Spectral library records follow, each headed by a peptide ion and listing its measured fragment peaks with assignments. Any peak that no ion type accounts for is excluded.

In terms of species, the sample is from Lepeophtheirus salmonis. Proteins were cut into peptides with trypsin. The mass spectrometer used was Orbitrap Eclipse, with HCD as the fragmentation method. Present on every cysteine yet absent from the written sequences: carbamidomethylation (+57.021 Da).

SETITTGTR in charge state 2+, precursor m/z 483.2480
```
	175.118:8 [y1]
	187.143:16 [internal TI-CO]
	189.086:41 [a2]
	215.138:6 [internal TI]
	217.081:41 [b2]
	300.118:20 [b3-H2O]
	318.129:19 [b3]
	333.188:12 [y3]
	366.205:12 [y7-H2O++]
	413.207:4 [b4-H2O]
	434.235:21 [y4]
	474.245:5 [prec-H2O++]
	535.284:100 [y5]
	648.368:38 [y6]
	731.403:4 [y7-H2O]
	749.416:84 [y7]
```
Estimated confidence: 0.99

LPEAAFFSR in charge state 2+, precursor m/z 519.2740
```
	120.080:4 [immonium F]
	175.118:4 [y1]
	183.149:13 [a2]
	199.107:16 [internal PE-CO]
	211.144:11 [b2]
	227.102:25 [internal PE]
	262.151:2 [y2]
	298.140:13 [internal PEA]
	340.185:6 [b3]
	369.176:6 [internal PEAA]
	409.218:7 [y3]
	411.227:3 [b4]
	453.725:4 [y8-H2O++]
	462.732:100 [y8++]
	556.287:18 [y4]
	627.324:26 [y5]
	698.362:58 [y6]
	827.403:63 [y7]
	924.456:27 [y8]
```
Estimated confidence: 0.99

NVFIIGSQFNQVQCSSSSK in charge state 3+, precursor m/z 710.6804
```
	120.081:36 [immonium F]
	186.124:100 [a2]
	214.119:52 [b2]
	233.165:18 [internal FI-CO]
	234.145:8 [y2]
	243.108:6 [internal NQ]
	261.160:17 [internal FI]
	273.119:5 [internal GSQ]
	321.177:10 [y3]
	361.187:77 [b3]
	390.178:6 [internal QFN]
	408.209:13 [y4]
	420.189:5 [internal GSQF]
	474.272:38 [b4]
	495.242:23 [y5]
	587.353:12 [b5]
	644.378:5 [b6]
	655.271:46 [y6]
	765.318:12 [y7-H2O]
	766.305:31 [y7-NH3]
	783.330:91 [y7]
	820.375:6 [y15-NH3++]
	828.888:12 [y15++]
	882.397:60 [y8]
	993.429:12 [y9-NH3]
	1010.455:25 [y9]
	1107.470:9 [y10-NH3]
	1124.497:38 [y10]
	1254.539:7 [y11-NH3]
	1271.562:22 [y11]
	1486.662:5 [y13]
	1543.678:10 [y14]
```
Estimated confidence: 0.99